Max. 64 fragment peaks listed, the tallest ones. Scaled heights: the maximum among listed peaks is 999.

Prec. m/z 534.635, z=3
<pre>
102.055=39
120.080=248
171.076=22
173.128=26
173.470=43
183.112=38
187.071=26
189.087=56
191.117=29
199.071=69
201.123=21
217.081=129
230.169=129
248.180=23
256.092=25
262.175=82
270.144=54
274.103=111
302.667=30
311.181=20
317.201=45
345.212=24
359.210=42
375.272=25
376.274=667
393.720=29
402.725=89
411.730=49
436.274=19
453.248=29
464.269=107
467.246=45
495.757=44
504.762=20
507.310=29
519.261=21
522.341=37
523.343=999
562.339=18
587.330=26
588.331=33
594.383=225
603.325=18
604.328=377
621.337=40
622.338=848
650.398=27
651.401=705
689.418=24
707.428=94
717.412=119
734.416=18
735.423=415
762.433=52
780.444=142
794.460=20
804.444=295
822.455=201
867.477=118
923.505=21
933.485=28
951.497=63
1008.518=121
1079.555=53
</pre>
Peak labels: 376.274 y1; 523.343 y2; 262.175 y2(2+); 594.383 y3; 651.401 y4; 780.444 y5; 867.477 y6; 317.201 b1; 464.269 b2; 622.338 b4; 735.423 b5; 822.455 b6; 951.497 b7; 1008.518 b8; 1079.555 b9; 762.433 y5-18; 604.328 b4-18; 717.412 b5-18; 804.444 b6-18; 933.485 b7-18; 436.274 a2; 507.310 a3; 707.428 a5; 794.460 a6; 923.505 a7; 173.128 int SL-28; 183.112 int SL-18; 187.071 int EG; 189.087 int SE-28; 199.071 int SE-18; 201.123 int SL; 217.081 int SE; 256.092 int SEG-18; 274.103 int SEG; 102.055 Imm-E; 120.080 Imm-F; 230.169 cleaved tag
Shortlist:
1. (tmt)-SFASLSEGAFK(tmt), 99%
Modified residues: a TMT 6/10/11-plex tag on the N-terminus and a TMT 6/10/11-plex tag on K11
Molecular formula: C68[13C]8H118N14[15N]2O21
Theoretical neutral mass: 1600.8867 Da
Intensity explained: 89%
Cleavages seen: 9 of 10
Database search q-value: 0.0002

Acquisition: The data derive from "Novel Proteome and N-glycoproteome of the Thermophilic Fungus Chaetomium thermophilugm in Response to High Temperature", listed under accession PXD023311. The sample was prepared from Thermochaetoides thermophila. Recorded for this sample: strain: CGMCC 3.17990; material: mycelium; medium: CCM medium; time: 3 days growth; temperature: 30, 50 and 55 °C mixed in one TMT set; fraction: 14. The digesting enzyme was trypsin. Instrument and fragmentation method: Q Exactive Plus, HCD.